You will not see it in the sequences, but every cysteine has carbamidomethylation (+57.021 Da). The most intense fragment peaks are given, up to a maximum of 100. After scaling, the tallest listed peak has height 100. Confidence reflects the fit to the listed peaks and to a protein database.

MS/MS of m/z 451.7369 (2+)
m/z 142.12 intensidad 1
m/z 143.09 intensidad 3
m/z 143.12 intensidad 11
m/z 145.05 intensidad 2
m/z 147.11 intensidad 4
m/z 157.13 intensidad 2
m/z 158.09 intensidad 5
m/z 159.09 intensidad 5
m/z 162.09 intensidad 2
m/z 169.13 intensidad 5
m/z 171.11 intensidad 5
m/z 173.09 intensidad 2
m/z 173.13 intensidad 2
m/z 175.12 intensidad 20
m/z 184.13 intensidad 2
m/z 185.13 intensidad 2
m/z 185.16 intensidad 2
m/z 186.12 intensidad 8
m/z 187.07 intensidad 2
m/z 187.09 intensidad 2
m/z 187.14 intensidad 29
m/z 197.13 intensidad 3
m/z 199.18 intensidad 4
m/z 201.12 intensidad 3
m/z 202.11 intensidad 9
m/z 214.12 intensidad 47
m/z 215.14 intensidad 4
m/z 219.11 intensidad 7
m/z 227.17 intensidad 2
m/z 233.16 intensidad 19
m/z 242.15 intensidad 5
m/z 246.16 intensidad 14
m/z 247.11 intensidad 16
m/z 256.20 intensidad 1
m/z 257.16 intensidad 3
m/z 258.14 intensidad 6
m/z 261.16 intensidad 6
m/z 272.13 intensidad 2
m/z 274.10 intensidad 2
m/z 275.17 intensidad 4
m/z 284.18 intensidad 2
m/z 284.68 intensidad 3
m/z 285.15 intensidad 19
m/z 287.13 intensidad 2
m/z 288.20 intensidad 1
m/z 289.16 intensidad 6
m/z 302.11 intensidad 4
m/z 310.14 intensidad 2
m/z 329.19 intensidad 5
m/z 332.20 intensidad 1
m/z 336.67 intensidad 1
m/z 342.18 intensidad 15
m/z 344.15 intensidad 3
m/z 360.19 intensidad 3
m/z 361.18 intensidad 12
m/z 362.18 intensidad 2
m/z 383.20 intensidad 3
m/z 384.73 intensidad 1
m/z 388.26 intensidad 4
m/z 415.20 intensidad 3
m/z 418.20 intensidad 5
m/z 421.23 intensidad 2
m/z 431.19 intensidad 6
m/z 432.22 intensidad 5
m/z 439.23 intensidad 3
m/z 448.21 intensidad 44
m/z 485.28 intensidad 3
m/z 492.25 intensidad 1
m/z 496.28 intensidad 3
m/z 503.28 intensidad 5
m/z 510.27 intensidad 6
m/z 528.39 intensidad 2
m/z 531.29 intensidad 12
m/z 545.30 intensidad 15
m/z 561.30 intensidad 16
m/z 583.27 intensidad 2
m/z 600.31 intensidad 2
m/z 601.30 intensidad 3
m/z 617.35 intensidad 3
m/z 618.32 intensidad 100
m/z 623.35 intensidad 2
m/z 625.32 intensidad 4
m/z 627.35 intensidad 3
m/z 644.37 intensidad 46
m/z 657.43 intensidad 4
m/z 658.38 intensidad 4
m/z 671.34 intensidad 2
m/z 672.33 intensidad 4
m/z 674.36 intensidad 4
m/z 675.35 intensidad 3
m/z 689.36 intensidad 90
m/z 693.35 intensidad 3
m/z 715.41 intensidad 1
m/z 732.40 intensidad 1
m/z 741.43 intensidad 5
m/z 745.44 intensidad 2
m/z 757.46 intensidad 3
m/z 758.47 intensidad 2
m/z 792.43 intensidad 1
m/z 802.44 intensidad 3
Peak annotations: 618.32: y6, 689.36: y7, 214.12: b2, 448.21: y4, 175.12: y1, 285.15: b3, 561.30: y5, 342.18: b4, 361.18: y3, 143.12: internal-GI-CO, 186.12: a2, 431.19: y4-NH3, 258.14: internal-GIS, 158.09: y1-NH3, 171.11: internal-GI, 242.15: internal-LAG, 672.33: y7-NH3, 601.30: y6-NH3, 257.16: a3, 201.12: internal-IS, 802.44: y8, 344.15: y3-NH3, 600.31: y6-H2O, 671.34: y7-H2O, 157.13: internal-LA-CO, 185.13: internal-LA, 173.13: internal-IS-CO, 274.10: internal-SGE, 187.07: internal-GE, 287.13: y2-NH3, 336.67: y7-NH3^2
Candidate: (+43.01)-GLAGISGER [99%]
Modified residues: carbamylation on the N-terminus
Elemental formula: C36H63N13O14
Calculated monoisotopic mass: 901.4617 Da
Precursor error: -2.8 ppm
Matched intensity: 56%
Neutral mass: 901.459 Da
Stretches of unproven order: G7-E8

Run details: Species sampled: Homo sapiens. The sample: strain: NB4; material: cells; medium: RPMI-1640; method: label-free nanoLC-MS/MS, Q Exactive, Top10 HCD. Enzyme: trypsin. Note that fragmentation was by HCD.